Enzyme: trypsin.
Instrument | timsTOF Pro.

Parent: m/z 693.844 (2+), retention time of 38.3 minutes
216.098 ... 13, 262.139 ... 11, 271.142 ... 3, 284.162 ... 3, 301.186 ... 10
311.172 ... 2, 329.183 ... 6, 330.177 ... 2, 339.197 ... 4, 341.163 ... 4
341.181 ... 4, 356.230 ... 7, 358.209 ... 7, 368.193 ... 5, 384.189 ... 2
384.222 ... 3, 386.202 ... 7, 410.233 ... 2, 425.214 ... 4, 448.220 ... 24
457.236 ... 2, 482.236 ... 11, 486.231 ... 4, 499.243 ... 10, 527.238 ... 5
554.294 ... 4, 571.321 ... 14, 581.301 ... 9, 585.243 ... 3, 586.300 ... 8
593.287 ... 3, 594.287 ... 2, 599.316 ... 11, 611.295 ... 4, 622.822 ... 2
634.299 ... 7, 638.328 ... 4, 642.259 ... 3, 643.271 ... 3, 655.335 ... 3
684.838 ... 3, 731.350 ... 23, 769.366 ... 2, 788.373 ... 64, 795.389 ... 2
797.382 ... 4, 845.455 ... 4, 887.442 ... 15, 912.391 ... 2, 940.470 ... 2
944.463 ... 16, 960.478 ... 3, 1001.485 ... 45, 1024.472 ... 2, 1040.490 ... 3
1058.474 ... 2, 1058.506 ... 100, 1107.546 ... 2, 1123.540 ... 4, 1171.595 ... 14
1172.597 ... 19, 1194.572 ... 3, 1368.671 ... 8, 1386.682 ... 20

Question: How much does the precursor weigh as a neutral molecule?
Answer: 1385.673 Da. Working: subtract the proton mass 1.00728 from the m/z, then multiply by 2.

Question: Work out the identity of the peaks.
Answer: [(262.139, "y2"), (448.220, "y3"), (634.299, "y4"), (731.350, "y5"), (788.373, "y6"), (887.442, "y7"), (944.463, "y8"), (1001.485, "y9"), (1058.506, "y10"), (1171.595, "y11"), (586.300, "y11 2+"), (216.098, "b3"), (329.183, "b4"), (386.202, "b5"), (599.316, "b8"), (1040.490, "y10-H2O"), (311.172, "b4-H2O"), (368.193, "b5-H2O"), (425.214, "b6-H2O"), (482.236, "b7-H2O"), (581.301, "b8-H2O"), (638.328, "b9-H2O"), (1107.546, "b12-H2O"), (301.186, "a4"), (358.209, "a5"), (571.321, "a8"), (684.838, "precursor-H2O 2+"), (1386.682, "precursor"), (271.142, "int(GGGV)"), (341.163, "int(GPW)"), (527.238, "int(GPWW)"), (585.243, "int(PWWD)"), (1172.597, "y11 iso1")]

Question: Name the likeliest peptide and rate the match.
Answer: SGALGGGVGPWWDK
Match probability: 0.99

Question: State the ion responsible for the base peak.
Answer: At m/z 1058.506 the ion is y10, which denotes the last 10 residues (GGGVGPWWDK), charge 1+.